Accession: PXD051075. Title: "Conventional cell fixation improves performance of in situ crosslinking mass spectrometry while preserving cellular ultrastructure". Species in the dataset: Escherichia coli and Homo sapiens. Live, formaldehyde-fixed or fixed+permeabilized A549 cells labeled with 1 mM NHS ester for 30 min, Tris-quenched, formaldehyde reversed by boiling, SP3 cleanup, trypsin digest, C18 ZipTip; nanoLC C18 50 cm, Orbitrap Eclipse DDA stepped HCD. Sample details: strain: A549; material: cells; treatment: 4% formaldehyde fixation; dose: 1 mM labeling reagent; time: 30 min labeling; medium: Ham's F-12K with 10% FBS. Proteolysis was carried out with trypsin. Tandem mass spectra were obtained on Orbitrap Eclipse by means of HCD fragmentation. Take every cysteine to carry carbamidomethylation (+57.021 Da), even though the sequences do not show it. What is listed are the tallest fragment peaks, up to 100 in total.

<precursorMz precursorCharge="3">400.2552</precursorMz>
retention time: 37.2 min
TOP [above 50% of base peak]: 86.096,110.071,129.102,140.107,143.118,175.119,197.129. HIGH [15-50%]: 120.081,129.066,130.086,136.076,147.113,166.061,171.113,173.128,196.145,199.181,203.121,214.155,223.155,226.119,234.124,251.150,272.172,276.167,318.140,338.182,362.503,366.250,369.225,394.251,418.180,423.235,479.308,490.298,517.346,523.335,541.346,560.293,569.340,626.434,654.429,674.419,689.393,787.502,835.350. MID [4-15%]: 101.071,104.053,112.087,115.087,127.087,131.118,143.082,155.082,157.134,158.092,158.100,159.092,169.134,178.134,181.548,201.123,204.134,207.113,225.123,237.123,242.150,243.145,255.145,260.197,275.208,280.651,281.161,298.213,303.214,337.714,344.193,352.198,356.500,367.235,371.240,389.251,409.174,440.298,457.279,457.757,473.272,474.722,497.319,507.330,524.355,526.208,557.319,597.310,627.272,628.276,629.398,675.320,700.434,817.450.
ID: QIGIIK[Propionyl]TNKK
Match confidence: 0.90
Molecular formula: C54H99N15O15; Precursor mass error: -0.6 ppm; Intensity explained: 26%; Residues whose order the peaks leave open: Q1-I2, G3-I4
Peak labels: 147.113 (y1) | 275.208 (y2) | 389.251 (y3) | 490.298 (y4) | 674.419 (y5) | 337.714 (y5++) | 787.502 (y6) | 394.251 (y6++) | 479.308 (y8++) | 242.150 (b2) | 129.102 (y1-H2O) | 130.086 (y1-NH3) | 371.240 (y3-H2O) | 473.272 (y4-NH3) | 225.123 (b2-NH3) | 281.161 (b3-H2O) | 507.330 (b5-H2O) | 101.071 (a1) | 214.155 (a2) | 344.193 (internal TNK) | 86.096 (Imm-L/I)